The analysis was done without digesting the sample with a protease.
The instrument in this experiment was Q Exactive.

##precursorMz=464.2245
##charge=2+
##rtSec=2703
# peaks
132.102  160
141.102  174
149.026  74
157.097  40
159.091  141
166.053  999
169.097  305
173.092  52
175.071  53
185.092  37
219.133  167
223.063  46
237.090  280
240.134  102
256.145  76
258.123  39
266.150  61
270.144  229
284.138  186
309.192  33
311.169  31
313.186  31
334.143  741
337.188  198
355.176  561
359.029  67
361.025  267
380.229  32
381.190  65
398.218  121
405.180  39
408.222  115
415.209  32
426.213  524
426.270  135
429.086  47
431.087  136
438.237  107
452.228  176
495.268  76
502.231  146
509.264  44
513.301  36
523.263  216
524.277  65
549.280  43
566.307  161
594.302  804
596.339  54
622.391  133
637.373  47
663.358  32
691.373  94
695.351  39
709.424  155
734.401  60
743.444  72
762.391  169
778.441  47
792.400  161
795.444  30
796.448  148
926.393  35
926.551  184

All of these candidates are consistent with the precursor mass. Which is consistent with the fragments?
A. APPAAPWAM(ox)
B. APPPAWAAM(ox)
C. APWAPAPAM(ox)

(C)
Tally of matched b and y ions: 7 for A, 5 for B and 11 for C.

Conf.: 98%
Assignments:
141.102  a2
159.091  imm W
166.053  y1
169.097  b2
173.092  y2-CH4SO
237.090  y2
240.134  internal APA
256.145  internal PW-CO
258.123  internal WA
266.150  internal PAP
270.144  y3-CH4SO
284.138  internal PW
334.143  y3
337.188  internal APAP
355.176  b3
398.218  a4
405.180  y4
426.213  b4
438.237  y5-CH4SO
452.228  internal PWAP
495.268  a5
502.231  y5
523.263  b5
566.307  a6
594.302  b6
695.351  y7-CH4SO
734.401  a8
762.391  b8
792.400  y8-CH4SO